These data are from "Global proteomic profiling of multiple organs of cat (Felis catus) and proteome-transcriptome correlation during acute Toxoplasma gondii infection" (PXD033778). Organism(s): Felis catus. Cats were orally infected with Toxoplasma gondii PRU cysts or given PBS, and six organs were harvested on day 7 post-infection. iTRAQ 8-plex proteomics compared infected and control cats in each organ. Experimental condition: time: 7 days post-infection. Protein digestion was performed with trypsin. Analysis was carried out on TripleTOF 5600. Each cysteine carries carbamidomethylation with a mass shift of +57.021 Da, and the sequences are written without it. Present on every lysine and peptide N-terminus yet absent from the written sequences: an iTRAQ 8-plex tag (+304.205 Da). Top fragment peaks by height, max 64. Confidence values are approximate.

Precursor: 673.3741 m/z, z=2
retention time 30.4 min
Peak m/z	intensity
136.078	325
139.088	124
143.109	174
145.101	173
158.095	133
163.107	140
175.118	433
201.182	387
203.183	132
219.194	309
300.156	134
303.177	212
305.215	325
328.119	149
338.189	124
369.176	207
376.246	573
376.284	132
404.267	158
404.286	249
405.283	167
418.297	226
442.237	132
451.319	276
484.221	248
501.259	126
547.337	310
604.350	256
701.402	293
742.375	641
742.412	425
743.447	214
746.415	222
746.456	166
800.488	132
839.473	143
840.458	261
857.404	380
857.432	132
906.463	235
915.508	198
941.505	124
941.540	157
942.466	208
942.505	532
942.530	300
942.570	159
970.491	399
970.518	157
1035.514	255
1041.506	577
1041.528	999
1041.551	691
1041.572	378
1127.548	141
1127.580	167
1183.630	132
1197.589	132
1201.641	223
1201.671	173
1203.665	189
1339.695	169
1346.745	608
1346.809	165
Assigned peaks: 175.118 y1 +R | 338.189 y2 +Y | 742.375 y6 | 857.404 y7 +D | 970.491 y8 +I | 376.246 b1 +A | 604.350 b3 +ID | 746.415 b5 +AA | 158.095 y1-17 | 484.221 y3-17 | 136.078 imm. Y
Candidates:
* AIDAAVYYR	confident, 99%
Mods: only the fixed ones
Formula: C55[13C]7H96N15[15N]O17
Error: -0.6 ppm
Backbone bonds with an ion: 6 of 8
Protein match: Peptidase metallopeptidase domain-containing protein (MMP8, A0ABI7YIB1)
Position in protein: 379-387
Organism: Felis catus
Neutral mass: 1344.734 Da